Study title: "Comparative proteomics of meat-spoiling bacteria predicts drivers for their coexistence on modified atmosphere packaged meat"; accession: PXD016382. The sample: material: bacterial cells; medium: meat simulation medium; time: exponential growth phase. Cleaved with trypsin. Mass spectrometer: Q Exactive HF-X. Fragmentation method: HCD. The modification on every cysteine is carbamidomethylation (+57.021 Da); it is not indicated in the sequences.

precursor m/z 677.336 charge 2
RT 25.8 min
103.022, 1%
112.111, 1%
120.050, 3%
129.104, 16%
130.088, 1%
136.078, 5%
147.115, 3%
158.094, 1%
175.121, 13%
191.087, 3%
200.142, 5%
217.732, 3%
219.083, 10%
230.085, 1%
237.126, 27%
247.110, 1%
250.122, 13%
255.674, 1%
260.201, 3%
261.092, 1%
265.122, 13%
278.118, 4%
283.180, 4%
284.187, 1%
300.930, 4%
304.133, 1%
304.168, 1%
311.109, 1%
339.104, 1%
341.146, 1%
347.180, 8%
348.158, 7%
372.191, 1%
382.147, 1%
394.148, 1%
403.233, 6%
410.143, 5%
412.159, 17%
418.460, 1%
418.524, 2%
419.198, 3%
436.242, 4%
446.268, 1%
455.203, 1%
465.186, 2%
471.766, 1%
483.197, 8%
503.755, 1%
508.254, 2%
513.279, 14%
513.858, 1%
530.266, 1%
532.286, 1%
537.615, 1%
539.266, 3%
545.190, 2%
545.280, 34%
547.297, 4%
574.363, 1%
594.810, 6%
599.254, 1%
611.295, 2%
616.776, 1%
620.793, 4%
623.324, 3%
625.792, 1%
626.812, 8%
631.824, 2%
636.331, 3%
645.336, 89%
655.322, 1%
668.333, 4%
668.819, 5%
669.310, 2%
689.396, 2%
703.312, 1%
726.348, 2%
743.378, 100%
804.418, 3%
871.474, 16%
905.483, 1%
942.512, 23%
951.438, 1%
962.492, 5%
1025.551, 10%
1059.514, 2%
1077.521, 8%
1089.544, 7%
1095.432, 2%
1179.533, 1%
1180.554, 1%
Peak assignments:
y1 175.121
y2 304.168
y3 403.233
y4 532.286
y6 743.378
y6^2 372.191
y7 871.474
y7^2 436.242
y8 942.512
y9 1089.544
y9^2 545.280
y10^2 626.812
b2 265.122
b3 412.159
b4 483.197
b5 611.295
b8 951.438
y1-17 158.094
y6-17 726.348
y9-64 1025.551
y9-64^2 513.279
y10-64^2 594.810
b2-18 247.110
b3-64 348.158
b3-18 394.148
b4-64 419.198
b4-18 465.186
b5-64 547.297
a2 237.126
a4 455.203
precursor-64^2 645.336
precursor-18^2 668.333
precursor-17^2 668.819
internal-M[Oxidation]A-28 191.087
internal-AK 200.142
internal-M[Oxidation]A 219.083
internal-YM[Oxidation] 311.109
internal-M[Oxidation]AK 347.180
internal-YM[Oxidation]A 382.147
Y immonium 136.078
Ranked matches:
- TYM[Oxidation]AKPNEVER [confident]
Mods: oxidation on M3; Molecular formula: C57H92N16O20S; Matched intensity: 78%; Bond coverage: 9 of 10; Source protein: Large ribosomal subunit protein uL13 (rplM, A0AAW9JRP5); Position in protein: 4-14; Species: Carnobacterium maltaromaticum; Measured neutral mass: 1352.657 Da; Order not fixed by the main ion series: P6-N7